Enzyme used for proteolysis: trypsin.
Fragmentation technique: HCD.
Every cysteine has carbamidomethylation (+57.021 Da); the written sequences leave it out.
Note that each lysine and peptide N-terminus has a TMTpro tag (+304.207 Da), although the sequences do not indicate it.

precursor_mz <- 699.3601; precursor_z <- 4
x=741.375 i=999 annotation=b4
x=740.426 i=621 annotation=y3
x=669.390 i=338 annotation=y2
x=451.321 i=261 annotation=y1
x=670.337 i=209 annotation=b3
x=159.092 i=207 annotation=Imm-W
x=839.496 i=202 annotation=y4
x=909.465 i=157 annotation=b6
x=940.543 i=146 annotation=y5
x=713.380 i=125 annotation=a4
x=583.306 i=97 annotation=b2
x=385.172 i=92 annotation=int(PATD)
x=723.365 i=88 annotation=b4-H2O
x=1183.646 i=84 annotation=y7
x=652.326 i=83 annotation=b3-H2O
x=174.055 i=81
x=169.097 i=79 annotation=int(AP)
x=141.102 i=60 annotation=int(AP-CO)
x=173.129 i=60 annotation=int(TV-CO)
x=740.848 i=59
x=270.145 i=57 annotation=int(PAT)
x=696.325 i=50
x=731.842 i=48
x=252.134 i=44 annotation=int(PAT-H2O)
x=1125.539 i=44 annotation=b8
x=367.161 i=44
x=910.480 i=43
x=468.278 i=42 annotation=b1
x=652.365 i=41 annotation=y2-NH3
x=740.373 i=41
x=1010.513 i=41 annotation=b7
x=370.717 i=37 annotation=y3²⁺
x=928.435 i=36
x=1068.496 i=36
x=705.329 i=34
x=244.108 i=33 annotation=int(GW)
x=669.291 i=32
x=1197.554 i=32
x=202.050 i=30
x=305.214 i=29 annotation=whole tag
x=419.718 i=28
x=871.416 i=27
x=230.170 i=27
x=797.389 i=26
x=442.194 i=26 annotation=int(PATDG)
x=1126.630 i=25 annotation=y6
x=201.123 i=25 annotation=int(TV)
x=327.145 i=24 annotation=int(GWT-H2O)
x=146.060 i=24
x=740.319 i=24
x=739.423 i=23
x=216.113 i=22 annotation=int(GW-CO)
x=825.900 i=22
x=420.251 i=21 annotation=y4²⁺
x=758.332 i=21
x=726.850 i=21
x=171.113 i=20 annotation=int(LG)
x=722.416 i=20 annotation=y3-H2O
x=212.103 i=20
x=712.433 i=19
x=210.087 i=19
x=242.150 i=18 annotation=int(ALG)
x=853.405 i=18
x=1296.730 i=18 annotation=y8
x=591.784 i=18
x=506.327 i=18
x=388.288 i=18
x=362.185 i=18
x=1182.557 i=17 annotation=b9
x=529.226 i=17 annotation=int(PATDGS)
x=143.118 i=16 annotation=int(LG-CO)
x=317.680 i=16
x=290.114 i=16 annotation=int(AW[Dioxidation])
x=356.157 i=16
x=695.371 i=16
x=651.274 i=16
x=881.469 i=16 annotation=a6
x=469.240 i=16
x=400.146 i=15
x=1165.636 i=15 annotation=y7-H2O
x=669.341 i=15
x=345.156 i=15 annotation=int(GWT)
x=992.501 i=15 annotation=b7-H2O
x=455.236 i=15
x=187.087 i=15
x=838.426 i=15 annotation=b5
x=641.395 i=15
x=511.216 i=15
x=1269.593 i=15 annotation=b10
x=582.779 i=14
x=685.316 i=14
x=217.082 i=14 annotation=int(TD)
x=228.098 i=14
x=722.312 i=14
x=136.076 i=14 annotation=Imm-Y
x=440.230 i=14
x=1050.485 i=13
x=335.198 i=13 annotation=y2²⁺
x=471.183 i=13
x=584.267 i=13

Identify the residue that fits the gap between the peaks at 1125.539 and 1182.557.
A residue mass of 57.021, that of glycine (G), matches the observed gap of 57.018.

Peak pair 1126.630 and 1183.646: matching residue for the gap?
The observed gap, 57.016, agrees with the residue mass of glycine (G), 57.021.

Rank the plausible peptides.
YDSAPATDGSGTALGWTVAW[Dioxidation]K
Match probability: 0.90

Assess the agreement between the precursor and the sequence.
With a calculated m/z of 699.3599, the error comes to +0.2 ppm.

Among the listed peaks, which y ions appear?
y1, y2, y3, y4, y5, y6, y7 and y8.